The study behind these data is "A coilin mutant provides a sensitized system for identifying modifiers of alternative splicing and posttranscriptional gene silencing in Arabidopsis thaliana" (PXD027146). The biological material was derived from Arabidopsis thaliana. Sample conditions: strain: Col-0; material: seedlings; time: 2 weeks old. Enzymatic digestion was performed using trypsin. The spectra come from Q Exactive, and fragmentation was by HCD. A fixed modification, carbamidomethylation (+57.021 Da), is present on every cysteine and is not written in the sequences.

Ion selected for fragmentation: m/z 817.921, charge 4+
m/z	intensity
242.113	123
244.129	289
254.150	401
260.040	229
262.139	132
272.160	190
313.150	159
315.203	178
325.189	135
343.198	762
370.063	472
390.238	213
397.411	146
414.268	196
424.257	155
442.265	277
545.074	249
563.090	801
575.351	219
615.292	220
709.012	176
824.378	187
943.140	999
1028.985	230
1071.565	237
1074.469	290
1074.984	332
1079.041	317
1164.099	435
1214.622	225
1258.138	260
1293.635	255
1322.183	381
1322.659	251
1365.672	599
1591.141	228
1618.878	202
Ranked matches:
1) VTAAVPSGASTGIYEALELRDGGSDYLGKGVSK	0.90
Molecular formula: C142H230N38O50 | Monoisotopic mass: 3267.6623 Da | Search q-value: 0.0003 | Order not shown by the fragments: V1-A3, G8-A9, G12-I13, Y14-L27, G28-K29, G30-K33
Identified fragments: y4 (390.24) | y6 (575.35) | y20^2 (1079.04) | y22^2 (1164.10) | y23^2 (1214.62) | y24^2 (1258.14) | y26^2 (1322.18) | y27^2 (1365.67) | y28^3 (943.14) | b3 (272.16) | b4 (343.20) | b5 (442.27) | y3-H2O (315.20) | b3-H2O (254.15) | b4-H2O (325.19) | b5-H2O (424.26) | a5 (414.27) | int(PSG) (242.11) | int(TAA) (244.13) | int(PSGA) (313.15)